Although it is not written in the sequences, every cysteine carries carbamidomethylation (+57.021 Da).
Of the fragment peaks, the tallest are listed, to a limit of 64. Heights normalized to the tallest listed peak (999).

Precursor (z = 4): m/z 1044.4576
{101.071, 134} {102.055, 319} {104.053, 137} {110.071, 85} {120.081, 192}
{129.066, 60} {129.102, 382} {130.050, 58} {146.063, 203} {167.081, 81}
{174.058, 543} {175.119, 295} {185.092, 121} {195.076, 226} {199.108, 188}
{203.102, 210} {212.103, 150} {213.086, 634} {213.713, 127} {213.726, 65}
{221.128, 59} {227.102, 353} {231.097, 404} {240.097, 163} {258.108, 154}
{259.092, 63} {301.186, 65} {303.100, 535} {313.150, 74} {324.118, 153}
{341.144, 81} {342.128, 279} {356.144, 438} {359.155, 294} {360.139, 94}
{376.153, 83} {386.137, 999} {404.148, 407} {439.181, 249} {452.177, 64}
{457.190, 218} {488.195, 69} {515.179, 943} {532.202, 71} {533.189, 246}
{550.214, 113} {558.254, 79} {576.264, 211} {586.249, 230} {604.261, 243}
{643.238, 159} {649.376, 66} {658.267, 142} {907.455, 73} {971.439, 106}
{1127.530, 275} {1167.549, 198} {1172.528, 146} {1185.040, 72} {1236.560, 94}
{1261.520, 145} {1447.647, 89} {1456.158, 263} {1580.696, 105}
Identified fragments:
* 175.119 = y1
* 649.376 = y5
* 907.455 = y7
* 1167.549 = y9
* 1185.040 = y20 2+
* 1456.158 = y25 2+
* 174.058 = b1
* 303.100 = b2
* 404.148 = b3
* 533.189 = b4
* 1447.647 = y25-NH3 2+
* 386.137 = b3-H2O
* 515.179 = b4-H2O
* 643.238 = b5-H2O
* 146.063 = a1
* 376.153 = a3
* 199.108 = internal PE-CO
* 203.102 = internal ET-CO
* 212.103 = internal PN
* 213.086 = internal ET-H2O
* 227.102 = internal PE
* 231.097 = internal ET
* 240.097 = internal EQ-H2O
* 258.108 = internal EQ
* 259.092 = internal EE
* 313.150 = internal PNT
* 341.144 = internal TEQ-H2O
* 342.128 = internal ETE-H2O
* 356.144 = internal PEE
* 359.155 = internal TEQ
* 360.139 = internal ETE
* 457.190 = internal PEET
* 488.195 = internal ETEQ
* 604.261 = internal PEETF
* 101.071 = Imm-Q
* 102.055 = Imm-E
* 104.053 = Imm-M
* 120.081 = Imm-F
Peptide: [Acetyl]-METEQPEETFPNTETNGEFGERPAEDMEEEQAFKR (0.90)
Mass error: +7.7 ppm | Explained intensity: 74% | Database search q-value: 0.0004 | Protein match: Heterogeneous nuclear ribonucleoprotein K (Hnrnpk, Q3U6X2) | Organism: Mus musculus | Neutral mass: 4173.801 Da | Order not shown by the fragments: Q5-F10, P11-T15, N16-D26, M27-E28, Q31-K34

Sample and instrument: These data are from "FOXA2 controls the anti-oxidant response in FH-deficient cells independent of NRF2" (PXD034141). The sample is from Mus musculus. Experimental condition: strain: Fh1-/- clone 1 cell line; material: cells; genotype: Fh1 knockout; time: 48 hours culture; extract: RIME immunoprecipitation, on-bead tryptic digest. The proteins underwent trypsin digestion. The instrument was Q Exactive HF, and the fragmentation method was HCD.